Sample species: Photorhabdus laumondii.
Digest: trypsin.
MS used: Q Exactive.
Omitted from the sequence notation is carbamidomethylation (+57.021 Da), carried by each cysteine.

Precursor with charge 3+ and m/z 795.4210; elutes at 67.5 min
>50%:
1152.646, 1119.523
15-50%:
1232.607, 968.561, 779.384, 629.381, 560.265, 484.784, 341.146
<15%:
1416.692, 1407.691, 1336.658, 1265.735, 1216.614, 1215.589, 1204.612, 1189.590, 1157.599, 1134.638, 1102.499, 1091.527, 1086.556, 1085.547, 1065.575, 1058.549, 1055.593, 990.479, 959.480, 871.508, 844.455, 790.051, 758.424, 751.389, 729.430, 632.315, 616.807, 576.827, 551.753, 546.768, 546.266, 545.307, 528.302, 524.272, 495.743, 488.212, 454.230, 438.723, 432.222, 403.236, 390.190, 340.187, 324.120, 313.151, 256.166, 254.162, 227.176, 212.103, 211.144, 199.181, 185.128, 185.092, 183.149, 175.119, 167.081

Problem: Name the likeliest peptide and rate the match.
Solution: {"RPSYQFPNELPSPLEPLMIR": "99%"}

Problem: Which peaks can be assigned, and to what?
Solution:
167.081 → int(PS-H2O)
175.119 → y1+
183.149 → int(LP-CO)
185.092 → int(PS)
211.144 → int(LP)
212.103 → int(PN)
254.162 → b2+
340.187 → int(ELP)
341.146 → int(PNE)
438.723 → b7++
454.230 → int(PNEL)
484.784 → y8++
488.212 → int(FPNE)
495.743 → b8++
524.272 → int(PSPLE)
528.302 → y9++
551.753 → b9-NH3++
560.265 → b9++
576.827 → y10++
616.807 → b10++
629.381 → y5+
632.315 → b5+
751.389 → a6+
758.424 → y6+
779.384 → b6+
871.508 → y7+
968.561 → y8+
990.479 → b8+
1055.593 → y9+
1091.527 → a9+
1102.499 → b9-NH3+
1119.523 → b9+
1134.638 → y10-H2O+
1152.646 → y10+
1204.612 → a10+
1215.589 → b10-NH3+
1232.607 → b10+
1265.735 → y11+
1416.692 → b12+

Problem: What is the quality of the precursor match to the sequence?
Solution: Calculated m/z 795.4192 implies an error of +2.2 ppm.

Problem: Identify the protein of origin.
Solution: Pyocin immunity protein (GPY51_13235, A0A6L9JPS9), residues 72 to 91.

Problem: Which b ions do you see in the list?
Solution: b2, b5, b6, b7, b8, b9, b10 and b12.